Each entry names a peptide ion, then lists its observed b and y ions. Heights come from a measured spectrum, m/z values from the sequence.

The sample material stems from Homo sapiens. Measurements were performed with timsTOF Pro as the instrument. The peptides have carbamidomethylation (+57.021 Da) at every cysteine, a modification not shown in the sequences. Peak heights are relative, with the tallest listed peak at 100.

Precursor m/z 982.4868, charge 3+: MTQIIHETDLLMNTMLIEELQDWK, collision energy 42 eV
448.219 : 54 y3
535.253 : 60 b9²⁺
576.278 : 77 y4
591.795 : 99 b10²⁺
648.337 : 61 b11²⁺
652.831 : 47 y10²⁺
689.362 : 48 y5
703.355 : 55 y11²⁺
713.857 : 73 b12²⁺
770.879 : 55 b13²⁺
818.404 : 59 y6
821.402 : 52 b14²⁺
853.424 : 33 b7
886.923 : 6 b15²⁺
943.465 : 55 b16²⁺
947.447 : 100 y7
954.471 : 29 b8
1060.531 : 35 y8
1069.498 : 37 b9
1173.615 : 48 y9
1182.582 : 35 b10
1185.591 : 47 b20²⁺
1295.666 : 31 b11
1304.656 : 13 y10
1400.174 : 55 b23²⁺

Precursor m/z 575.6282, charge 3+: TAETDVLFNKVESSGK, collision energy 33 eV
403.182 : 46 b4
507.241 : 34 y5
604.338 : 53 y11²⁺
606.309 : 41 y6
617.278 : 35 b6
661.851 : 100 y12²⁺
712.375 : 58 y13²⁺
717.859 : 51 b13²⁺
734.404 : 35 y7
776.896 : 70 y14²⁺
848.447 : 43 y8
995.516 : 51 y9
1108.600 : 49 y10

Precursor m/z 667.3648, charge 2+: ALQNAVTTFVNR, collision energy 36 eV
498.267 : 60 b5
535.299 : 71 y4
597.336 : 53 b6
636.346 : 100 y5
737.394 : 57 y6
836.462 : 71 y7
907.500 : 67 y8
1021.543 : 67 y9
1149.601 : 62 y10

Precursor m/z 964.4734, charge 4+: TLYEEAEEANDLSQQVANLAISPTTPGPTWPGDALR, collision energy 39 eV
314.674 : 78 y6²⁺
359.240 : 56 y3
531.289 : 35 y5
583.801 : 100 y11²⁺
628.341 : 81 y6
634.325 : 83 y12²⁺
636.288 : 60 b5
707.325 : 16 b6
733.375 : 53 y14²⁺
776.891 : 51 y15²⁺
814.421 : 41 y7
836.367 : 75 b7
965.410 : 49 b8
1012.521 : 35 y9
1036.447 : 23 b9
1069.542 : 42 y10
1150.490 : 52 b10
1166.595 : 47 y11
1265.517 : 29 b11
1378.601 : 36 b12

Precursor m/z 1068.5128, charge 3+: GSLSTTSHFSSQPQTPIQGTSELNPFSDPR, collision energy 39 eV
474.231 : 36 y4
718.352 : 99 y6
773.860 : 66 b15²⁺
822.387 : 69 b16²⁺
829.413 : 80 y15²⁺
832.395 : 98 y7
945.479 : 38 y8
992.492 : 99 y18²⁺
1005.464 : 34 b10
1021.993 : 81 b20²⁺
1100.037 : 100 y20²⁺
1130.030 : 92 b22²⁺
1161.553 : 44 y10
1220.554 : 50 b12
1243.593 : 99 b24²⁺
1319.623 : 63 y12

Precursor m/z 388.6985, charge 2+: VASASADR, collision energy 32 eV
258.145 : 70 b3
290.146 : 47 y2
361.183 : 100 y3
448.215 : 44 y4
606.284 : 63 y6

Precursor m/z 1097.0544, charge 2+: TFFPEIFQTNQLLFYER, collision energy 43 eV
396.192 : 53 b3
467.225 : 100 y3
614.293 : 64 y4
622.287 : 28 b5
727.377 : 73 y5
735.371 : 99 b6
840.461 : 49 y6
882.440 : 66 b7
1010.498 : 72 b8
1082.563 : 27 y8
1311.669 : 77 y10
1458.738 : 75 y11